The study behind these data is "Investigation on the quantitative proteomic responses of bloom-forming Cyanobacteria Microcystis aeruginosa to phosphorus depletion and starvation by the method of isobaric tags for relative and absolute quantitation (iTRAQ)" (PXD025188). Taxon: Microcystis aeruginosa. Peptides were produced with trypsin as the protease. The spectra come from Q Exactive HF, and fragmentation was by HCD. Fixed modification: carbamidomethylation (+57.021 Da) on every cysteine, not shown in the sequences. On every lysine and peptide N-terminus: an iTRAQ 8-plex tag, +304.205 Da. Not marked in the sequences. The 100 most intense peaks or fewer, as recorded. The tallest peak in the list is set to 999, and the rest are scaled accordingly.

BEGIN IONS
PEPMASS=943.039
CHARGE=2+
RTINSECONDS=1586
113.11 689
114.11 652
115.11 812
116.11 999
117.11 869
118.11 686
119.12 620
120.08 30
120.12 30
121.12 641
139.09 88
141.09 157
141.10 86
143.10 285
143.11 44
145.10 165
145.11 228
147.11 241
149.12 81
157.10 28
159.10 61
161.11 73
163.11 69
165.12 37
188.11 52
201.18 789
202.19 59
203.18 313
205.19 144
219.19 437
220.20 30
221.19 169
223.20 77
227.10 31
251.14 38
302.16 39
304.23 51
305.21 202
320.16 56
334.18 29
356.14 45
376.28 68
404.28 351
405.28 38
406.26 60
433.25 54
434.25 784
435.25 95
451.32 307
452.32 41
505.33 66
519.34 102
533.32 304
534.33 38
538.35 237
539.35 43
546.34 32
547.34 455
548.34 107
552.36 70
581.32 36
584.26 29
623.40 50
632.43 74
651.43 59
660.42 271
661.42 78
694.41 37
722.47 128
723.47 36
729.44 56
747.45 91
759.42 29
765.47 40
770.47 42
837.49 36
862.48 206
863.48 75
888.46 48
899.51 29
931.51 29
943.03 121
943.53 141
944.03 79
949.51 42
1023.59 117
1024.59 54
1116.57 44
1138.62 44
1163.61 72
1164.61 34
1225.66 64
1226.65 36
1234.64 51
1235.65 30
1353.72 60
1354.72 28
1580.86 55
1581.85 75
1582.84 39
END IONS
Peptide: ELISN(+0.98)SVDAISK
Assignment confidence: very high, 99%
Other possibilities: none
PTMs: deamidation on N5
Elemental formula: C68[13C]14H141N19[15N]2O28
Calculated mass: 1884.0665 Da
Bond coverage: 11 of 11
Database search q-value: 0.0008
Order not shown by the fragments: none
Fragment annotation: 113.11 tag reporter, 114.11 tag reporter, 115.11 tag reporter, 116.11 tag reporter, 117.11 tag reporter, 118.11 tag reporter, 119.12 tag reporter, 120.12 tag reporter, 121.12 tag reporter, 305.21 tag ion, 406.26 a1, 434.25 b1, 435.25 b1 isotope, 451.32 y1, 452.32 y1 isotope, 519.34 a2, 538.35 y2, 539.35 y2 isotope, 547.34 b2, 548.34 b2 isotope, 632.43 a3, 651.43 y3, 660.42 b3, 661.42 b3 isotope, 722.47 y4, 723.47 y4 isotope, 729.44 b4-H2O, 747.45 b4, 837.49 y5, 862.48 b5, 863.48 b5 isotope, 943.03 parent(2+), 943.53 parent(2+) isotope, 944.03 parent(2+) 2nd isotope, 949.51 b6, 1023.59 y7, 1024.59 y7 isotope, 1138.62 y8, 1163.61 b8, 1164.61 b8 isotope, 1225.66 y9, 1234.64 b9, 1235.65 b9 isotope